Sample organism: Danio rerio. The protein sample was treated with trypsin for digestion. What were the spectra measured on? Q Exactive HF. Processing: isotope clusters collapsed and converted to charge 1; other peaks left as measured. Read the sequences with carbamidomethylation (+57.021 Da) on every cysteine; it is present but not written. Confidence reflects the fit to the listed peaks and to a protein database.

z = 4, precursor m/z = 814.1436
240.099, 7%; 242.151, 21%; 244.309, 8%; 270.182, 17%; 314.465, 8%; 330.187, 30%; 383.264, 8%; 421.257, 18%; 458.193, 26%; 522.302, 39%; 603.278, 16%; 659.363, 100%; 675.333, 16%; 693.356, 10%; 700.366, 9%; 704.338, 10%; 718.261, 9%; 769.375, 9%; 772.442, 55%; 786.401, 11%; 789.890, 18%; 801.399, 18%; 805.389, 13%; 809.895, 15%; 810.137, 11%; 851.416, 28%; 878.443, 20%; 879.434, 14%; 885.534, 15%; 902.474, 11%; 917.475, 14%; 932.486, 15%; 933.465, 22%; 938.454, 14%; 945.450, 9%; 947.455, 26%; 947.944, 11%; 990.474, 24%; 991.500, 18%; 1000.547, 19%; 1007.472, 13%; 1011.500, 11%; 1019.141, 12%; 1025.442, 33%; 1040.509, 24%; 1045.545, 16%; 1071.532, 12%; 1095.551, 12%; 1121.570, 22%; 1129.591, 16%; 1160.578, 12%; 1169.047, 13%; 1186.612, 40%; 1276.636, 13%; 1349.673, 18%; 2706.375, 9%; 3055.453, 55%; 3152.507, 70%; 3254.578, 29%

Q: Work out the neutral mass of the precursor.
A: 3252.545 Da. Working: subtract the proton mass 1.00728 from the m/z, then multiply by 4.

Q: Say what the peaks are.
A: 421.257 y3 | 522.302 y4 | 659.363 y5 | 330.187 y5++ | 772.442 y6 | 885.534 y7 | 1000.547 y8 | 1129.591 y9 | 1186.612 y10 | 1349.673 y11 | 675.333 y11++ | 693.356 y18+++ | 3055.453 y27 | 1019.141 y27+++ | 3152.507 y28 | 458.193 b5 | 704.338 b7 | 805.389 b8 | 938.454 y16-NH3++ | 809.895 precursor-NH3++++ | 603.278 internal-PSGDFV

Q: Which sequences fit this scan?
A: TPSGDFVTLEEGKGDLEEYGEDLLHTVFR, probability 99%

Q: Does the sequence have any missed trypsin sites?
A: Missed after K13; count 1.

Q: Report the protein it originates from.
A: Nicotinamide phosphoribosyltransferase (nampt1, E7F8T6), residues 436 to 464.